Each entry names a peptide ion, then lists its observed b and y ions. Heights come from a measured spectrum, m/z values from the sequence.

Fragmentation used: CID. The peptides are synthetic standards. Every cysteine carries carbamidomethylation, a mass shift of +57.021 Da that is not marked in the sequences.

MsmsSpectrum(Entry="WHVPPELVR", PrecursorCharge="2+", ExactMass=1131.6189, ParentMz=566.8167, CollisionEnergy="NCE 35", productMz=[710.420, 423.214, 809.488, 324.146, 473.777, 307.187, 387.271, 958.515, 613.367, 520.267, 405.248, 516.314, 746.362, 479.761, 175.119, 946.547, 859.446, 430.227, 274.187, 309.163, 617.319], I=[100.0, 64.9, 46.5, 40.4, 8.2, 5.5, 1.5, 1.4, 1.3, 1.3, 1.2, 1.2, 0.8, 0.7, 0.5, 0.4, 0.4, 0.2, 0.2, 0.2, 0.2], ann=["y6+", "b3+", "y7+", "b2+", "y8++", "y5++", "y3+", "b8+", "y5+", "b4+", "y7++", "y4+", "b6+", "b8++", "y1+", "y8+", "b7+", "b7++", "y2+", "b5++", "b5+"])

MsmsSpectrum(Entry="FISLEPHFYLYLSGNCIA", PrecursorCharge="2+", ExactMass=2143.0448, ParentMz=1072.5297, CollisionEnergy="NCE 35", productMz=[1028.006, 942.453, 971.464, 971.499, 1523.793, 1554.741, 1247.646, 897.413, 1410.709, 898.937, 734.350, 1010.498, 621.266, 1610.825, 1683.784, 1134.562, 891.448, 590.318, 1781.890, 998.995, 842.395, 534.234, 477.213, 1173.561, 1457.688, 363.170, 1667.847, 777.874, 834.427, 729.348, 1941.920, 762.400, 624.327, 824.430], I=[100.0, 68.2, 64.4, 64.4, 46.9, 28.2, 28.2, 26.3, 24.2, 19.0, 16.9, 15.6, 15.3, 12.5, 9.3, 9.1, 6.1, 5.1, 4.4, 4.3, 4.1, 3.3, 3.1, 3.0, 3.0, 2.6, 2.3, 1.8, 1.6, 1.6, 1.5, 0.9, 0.7, 0.5], ann=["b17++", "y16++", "b16++", "b8+", "b12+", "y13+", "b10+", "y8+", "b11+", "y15++", "y7+", "y9+", "y6+", "b13+", "y14+", "b9+", "b15++", "b5+", "b15+", "y17++", "y14++", "y5+", "y4+", "y10+", "y12+", "y3+", "b14+", "y13++", "b14++", "y12++", "b16+", "b12++", "b10++", "b7+"])

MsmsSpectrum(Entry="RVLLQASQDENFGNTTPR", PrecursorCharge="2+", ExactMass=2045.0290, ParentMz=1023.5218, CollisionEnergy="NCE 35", productMz=[1011.558, 1035.485, 906.443, 1140.601, 896.531, 1150.512, 1436.640, 1889.935, 1401.712, 1254.644, 610.404, 1365.603, 792.400, 1774.872, 1572.776, 1458.734, 645.331, 681.441, 482.345, 1790.867, 1677.783, 1673.824, 1564.699, 887.940, 768.473, 373.219, 474.267, 1278.571, 369.261, 1871.925, 627.826, 588.310, 837.416, 701.360, 506.283, 839.395, 729.870, 945.471, 936.466, 518.246, 718.824, 639.789, 782.853, 683.305], I=[100.0, 85.6, 28.2, 21.4, 9.4, 8.0, 7.3, 7.3, 6.9, 6.7, 6.5, 6.2, 6.1, 6.1, 5.8, 4.9, 4.6, 4.6, 3.7, 3.6, 3.3, 3.1, 3.0, 2.8, 2.6, 2.1, 1.9, 1.9, 1.8, 1.5, 1.4, 1.3, 1.1, 0.9, 0.9, 0.8, 0.7, 0.7, 0.6, 0.5, 0.4, 0.4, 0.2, 0.2], ann=["b9+", "y9+", "y8+", "b10+", "b8+", "y10+", "y13+", "y17+", "b12+", "b11+", "b5+", "y12+", "y7+", "b16+", "b14+", "b13+", "y6+", "b6+", "b4+", "y16+", "y15+", "b15+", "y14+", "b16++", "b7+", "y3+", "y4+", "y11+", "b3+", "b17+", "b11++", "y5+", "b15++", "b12++", "b9++", "y15++", "b13++", "y17++", "b17++", "y9++", "y13++", "y11++", "y14++", "y12++"])

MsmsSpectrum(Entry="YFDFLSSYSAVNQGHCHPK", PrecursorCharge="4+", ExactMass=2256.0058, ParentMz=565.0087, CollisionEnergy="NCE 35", productMz=[617.791, 742.839, 699.323, 538.756, 574.275, 524.572, 489.222, 466.551, 686.318, 786.355, 412.196, 495.561, 704.307, 773.350, 426.166, 573.234, 311.139, 860.383, 698.655, 383.186, 1023.446, 326.484, 244.166, 359.507, 432.201, 339.661, 611.290, 678.314, 735.336, 381.224, 245.783, 288.470, 191.116, 368.171, 271.131, 916.431, 181.090, 977.437, 1007.431, 1110.478, 1055.957, 1047.479, 1076.505, 1397.638, 863.394, 1234.575, 1181.515], I=[100.0, 47.9, 33.9, 28.5, 23.9, 23.5, 17.9, 15.3, 14.6, 13.2, 12.4, 11.4, 10.2, 9.6, 7.0, 6.6, 5.3, 5.2, 4.2, 3.0, 3.0, 2.5, 2.3, 1.9, 1.8, 1.7, 1.7, 1.5, 1.5, 1.4, 1.3, 1.1, 1.0, 0.8, 0.7, 0.7, 0.5, 0.4, 0.4, 0.4, 0.2, 0.2, 0.2, 0.1, 0.1, 0.1, 0.1], ann=["y11++", "y13++", "y12++", "y9++", "y10++", "y14+++", "y8++", "y12+++", "b5+", "y14++", "y11+++", "y13+++", "b18+++", "b6+", "b3+", "b4+", "b2+", "b7+", "y18+++", "y10+++", "b8+", "y8+++", "y2+", "y9+++", "y7++", "y5++", "y16+++", "y5+", "y6+", "y3+", "y6+++", "y7+++", "y3++", "y6++", "y4++", "y16++", "y4+++", "y8+", "b17++", "b9+", "b18++", "y18++", "y9+", "y12+", "y7+", "y11+", "b10+"])

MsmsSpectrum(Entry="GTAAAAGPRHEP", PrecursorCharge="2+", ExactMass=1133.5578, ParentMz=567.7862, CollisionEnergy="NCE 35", productMz=[510.254, 692.347, 763.385, 488.752, 834.422, 635.326, 890.459, 1019.502, 453.233, 538.273, 372.188, 417.714, 539.275, 301.151, 382.172, 382.196, 753.400, 445.733, 500.246, 443.225, 905.459, 245.113, 230.114, 976.496, 377.204], I=[100.0, 25.4, 21.0, 12.2, 11.9, 9.8, 8.8, 6.4, 6.2, 5.6, 4.9, 4.5, 4.2, 4.2, 4.0, 4.0, 3.6, 3.2, 2.7, 2.6, 2.0, 1.2, 0.9, 0.9, 0.7], ann=["b11++", "y6+", "y7+", "y10++", "y8+", "y5+", "b10+", "b11+", "y9++", "y4+", "b5+", "y8++", "y11++", "b4+", "y3+", "y7++", "b9+", "b10++", "b7+", "b6+", "y9+", "y2+", "b3+", "y10+", "b9++"])

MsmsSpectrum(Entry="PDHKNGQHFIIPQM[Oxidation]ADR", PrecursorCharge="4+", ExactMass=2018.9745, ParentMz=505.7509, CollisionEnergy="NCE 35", productMz=[644.333, 367.169, 429.891, 553.940, 361.183, 733.330, 587.791, 756.889, 423.711, 636.277, 392.197, 462.242, 290.146, 577.619, 415.213, 175.119, 692.860, 350.146, 478.241, 531.249, 457.715, 457.899, 254.613, 603.306, 476.907, 213.087, 615.962, 480.253, 557.619, 641.648, 354.502, 622.316, 830.407, 846.414, 318.642, 325.156, 389.186, 305.479, 217.107, 198.099, 181.095, 649.305, 592.284, 777.364, 175.577, 296.646, 714.856, 959.498, 145.577, 1287.659, 160.085, 508.218], I=[100.0, 61.4, 32.2, 26.5, 17.7, 13.5, 13.5, 8.6, 6.9, 6.7, 6.4, 6.2, 3.3, 2.9, 2.7, 2.5, 2.5, 2.4, 2.1, 1.9, 1.6, 1.6, 1.5, 1.2, 1.0, 0.9, 0.8, 0.8, 0.7, 0.6, 0.6, 0.5, 0.5, 0.5, 0.4, 0.4, 0.3, 0.3, 0.3, 0.3, 0.2, 0.2, 0.2, 0.2, 0.2, 0.2, 0.1, 0.1, 0.1, 0.1, 0.1, 0.1], ann=["b11++", "y6++", "b11+++", "b14+++", "y3+", "y6+", "b10++", "b13++", "y7++", "y5+", "b10+++", "b12+++", "y2+", "b15+++", "y10+++", "y1+", "b12++", "b3+", "b4+", "b9++", "b8++", "y11+++", "y4++", "y15+++", "y12+++", "b2+", "b16+++", "y8++", "y14+++", "y16+++", "b9+++", "y10++", "b14++", "y7+", "y5++", "b6++", "b7++", "b8+++", "b6+++", "b5+++", "y3++", "b6+", "b5+", "b7+", "b3++", "b5++", "y12++", "y8+", "y2++", "b11+", "b4+++", "y4+"])

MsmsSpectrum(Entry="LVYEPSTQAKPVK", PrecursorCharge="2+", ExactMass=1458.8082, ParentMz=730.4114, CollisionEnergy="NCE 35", productMz=[955.557, 624.335, 478.282, 1247.663, 1084.600, 505.266, 343.234, 376.223, 1117.589, 673.869, 989.494, 542.803, 1313.710, 858.504, 471.329, 771.472, 918.457, 542.366, 670.425, 213.160, 689.350, 602.318, 790.398, 657.359, 559.298, 429.756, 386.240, 246.181, 1346.731], I=[100.0, 65.3, 23.8, 18.3, 11.7, 10.2, 9.9, 7.0, 6.9, 6.4, 4.7, 4.3, 3.9, 3.6, 3.0, 2.7, 2.4, 2.4, 2.3, 1.9, 1.2, 1.1, 0.8, 0.7, 0.3, 0.3, 0.2, 0.2, 0.2], ann=["y9+", "y11++", "y9++", "y11+", "y10+", "b4+", "y3+", "b3+", "b10+", "y12++", "b9+", "y10++", "b12+", "y8+", "y4+", "y7+", "b8+", "y5+", "y6+", "b2+", "b6+", "b5+", "b7+", "b12++", "b10++", "y8++", "y7++", "y2+", "y12+"])

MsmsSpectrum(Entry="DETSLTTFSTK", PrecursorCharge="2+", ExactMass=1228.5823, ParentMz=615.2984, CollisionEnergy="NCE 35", productMz=[684.356, 985.520, 884.472, 797.440, 583.309, 245.077, 546.241, 482.261, 346.124, 335.193, 647.288, 493.264, 895.404, 433.157, 748.336, 982.436, 248.160, 1083.484, 399.224, 292.158, 442.740], I=[100.0, 81.8, 48.3, 39.4, 37.9, 34.6, 30.3, 22.5, 20.6, 19.2, 14.9, 13.1, 11.5, 8.2, 7.3, 5.6, 4.7, 2.2, 1.0, 0.3, 0.1], ann=["y6+", "y9+", "y8+", "y7+", "y5+", "b2+", "b5+", "y4+", "b3+", "y3+", "b6+", "y9++", "b8+", "b4+", "b7+", "b9+", "y2+", "b10+", "y7++", "y5++", "y8++"])